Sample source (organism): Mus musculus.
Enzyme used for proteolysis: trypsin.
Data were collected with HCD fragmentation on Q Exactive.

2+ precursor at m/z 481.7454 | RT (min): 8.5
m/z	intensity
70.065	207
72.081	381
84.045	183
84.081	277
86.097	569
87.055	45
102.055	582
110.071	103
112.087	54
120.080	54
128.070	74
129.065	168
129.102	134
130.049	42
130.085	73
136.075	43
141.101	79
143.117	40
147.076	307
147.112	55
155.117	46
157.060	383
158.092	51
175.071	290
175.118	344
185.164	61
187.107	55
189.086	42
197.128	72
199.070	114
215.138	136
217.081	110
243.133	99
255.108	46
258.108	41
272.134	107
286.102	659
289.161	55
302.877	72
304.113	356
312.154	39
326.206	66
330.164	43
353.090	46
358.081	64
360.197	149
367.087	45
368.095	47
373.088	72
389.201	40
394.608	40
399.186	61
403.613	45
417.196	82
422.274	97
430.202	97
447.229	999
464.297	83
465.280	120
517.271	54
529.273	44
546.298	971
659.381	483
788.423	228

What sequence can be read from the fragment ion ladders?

A neutral mass of 961.476 Da follows from the precursor at m/z 481.7454 with charge 2+.

Start at 19.018 (water plus a proton) and follow the y series from the C-terminus:
y1 175.118: +156.100 = R
y2 289.161: +114.043 = N
y3 360.197: +71.036 = A
y4 447.229: +87.032 = S
y5 546.298: +99.069 = V
y6 659.381: +113.083 = L/I
y7 788.423: +129.042 = E
Gap from the last y ion to MH+: 174.06 = maybe S + S

Start at 1.007 (a proton) and follow the b series from the N-terminus:
b2 175.071: +174.064 = maybe S + S
b3 304.113: +129.042 = E
b4 417.196: +113.083 = L/I

Combined: [gap 174.064]ELVSANR. These steps give only the mass of each gap. L stands for leucine or isoleucine, which have the same mass.

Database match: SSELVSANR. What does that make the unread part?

174.064 = SS (calculated 174.064)
Calculated mass 961.483 Da; observed 961.476 Da.

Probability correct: 0.99
Peaks accounted for: y4 = 447.229; y5 = 546.298; b3-H2O = 286.102; imm. E = 102.055; imm. L/I = 86.097; y6 = 659.381; b2-H2O = 157.060; imm. V = 72.081; b3 = 304.113; y1 = 175.118; a2 = 147.076; b2 = 175.071; y7 = 788.423; imm. E-H2O = 84.045; y3 = 360.197; EL-CO internal = 215.138; SE-H2O internal = 199.070; SE internal = 217.081; y2-NH3 = 272.134; EL internal = 243.133; y4-NH3 = 430.202; b4 = 417.196; b4-H2O = 399.186; VS internal = 187.107; y2 = 289.161; imm. R-NH3 = 112.087; y1-NH3 = 158.092; imm. N = 87.055; y5-NH3 = 529.273; SEL internal = 330.164; SE-CO internal = 189.086; a4 = 389.201; SEL-H2O internal = 312.154